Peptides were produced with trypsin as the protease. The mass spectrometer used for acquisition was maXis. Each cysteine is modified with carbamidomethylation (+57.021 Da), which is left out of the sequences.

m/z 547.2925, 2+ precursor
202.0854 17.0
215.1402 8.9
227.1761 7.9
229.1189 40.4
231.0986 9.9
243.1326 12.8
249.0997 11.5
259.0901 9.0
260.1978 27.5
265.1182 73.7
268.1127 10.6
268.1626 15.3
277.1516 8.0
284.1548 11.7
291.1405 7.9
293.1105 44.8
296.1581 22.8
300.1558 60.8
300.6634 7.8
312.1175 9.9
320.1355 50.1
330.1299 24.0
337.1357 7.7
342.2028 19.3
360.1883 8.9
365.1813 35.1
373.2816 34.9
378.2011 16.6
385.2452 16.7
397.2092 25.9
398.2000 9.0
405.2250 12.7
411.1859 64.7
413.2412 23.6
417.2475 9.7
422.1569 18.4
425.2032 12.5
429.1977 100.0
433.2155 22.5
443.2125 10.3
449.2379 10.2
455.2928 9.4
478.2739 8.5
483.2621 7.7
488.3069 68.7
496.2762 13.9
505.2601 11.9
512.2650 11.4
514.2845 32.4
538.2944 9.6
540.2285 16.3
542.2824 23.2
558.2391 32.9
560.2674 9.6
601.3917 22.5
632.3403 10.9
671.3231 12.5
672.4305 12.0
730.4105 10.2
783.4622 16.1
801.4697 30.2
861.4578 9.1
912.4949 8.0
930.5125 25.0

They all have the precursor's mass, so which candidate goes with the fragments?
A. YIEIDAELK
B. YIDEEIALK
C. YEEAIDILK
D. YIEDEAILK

The answer is YEEAIDILK, option C. Count of matched b and y ions: 3 for A, 3 for B, 9 for C and 4 for D.

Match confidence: very strong
Explained peaks: 260.1978 -> y2, 373.2816 -> y3, 488.3069 -> y4, 601.3917 -> y5, 672.4305 -> y6, 801.4697 -> y7, 930.5125 -> y8, 293.1105 -> b2, 422.1569 -> b3, 783.4622 -> y7-H2O, 912.4949 -> y8-H2O, 265.1182 -> a2, 538.2944 -> precursor-H2O(2+), 300.1558 -> internal-AID, 312.1175 -> internal-EEA-H2O, 330.1299 -> internal-EEA, 342.2028 -> internal-IDI, 413.2412 -> internal-AIDI, 429.1977 -> internal-EAID, 443.2125 -> internal-EEAI